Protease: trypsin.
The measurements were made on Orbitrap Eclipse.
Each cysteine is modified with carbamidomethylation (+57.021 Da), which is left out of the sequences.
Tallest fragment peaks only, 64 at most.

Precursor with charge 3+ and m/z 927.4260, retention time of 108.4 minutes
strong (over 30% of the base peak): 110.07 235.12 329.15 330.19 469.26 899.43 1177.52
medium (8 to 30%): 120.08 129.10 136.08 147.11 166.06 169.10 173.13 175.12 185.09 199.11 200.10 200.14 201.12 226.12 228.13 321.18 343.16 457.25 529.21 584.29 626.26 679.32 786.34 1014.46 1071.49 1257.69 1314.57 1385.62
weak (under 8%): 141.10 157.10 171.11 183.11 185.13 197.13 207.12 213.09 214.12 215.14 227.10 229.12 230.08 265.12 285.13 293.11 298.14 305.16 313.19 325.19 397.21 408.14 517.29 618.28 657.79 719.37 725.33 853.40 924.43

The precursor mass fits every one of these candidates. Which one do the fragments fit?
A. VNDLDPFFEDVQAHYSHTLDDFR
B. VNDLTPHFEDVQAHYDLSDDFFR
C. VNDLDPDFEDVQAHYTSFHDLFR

VNDLTPHFEDVQAHYDLSDDFFR (B). b and y ion matches: 3 for A, 12 for B and 3 for C.

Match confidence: high, 99%
Explained peaks: y1 at 175.12 | y3 at 469.26 | y4 at 584.29 | y6 at 786.34 | y7 at 899.43 | y8 at 1014.46 | y9 at 1177.52 | y10 at 1314.57 | y10++ at 657.79 | y11 at 1385.62 | b2 at 214.12 | b3 at 329.15 | y2-NH3 at 305.16 | b13-NH3++ at 725.33 | int TP-CO at 171.11 | int LS-CO at 173.13 | int LS-H2O at 183.11 | int LT-H2O at 197.13 | int TP at 199.11 | int QA at 200.10 | int VQ-CO at 200.14 | int LS at 201.12 | int PH-CO at 207.12 | int LT at 215.14 | int VQ at 228.13 | int DL at 229.12 | int ND at 230.08 | int PH at 235.12 | int HF at 285.13 | int NDL at 343.16 | immonium H at 110.07 | immonium F at 120.08 | immonium Y at 136.08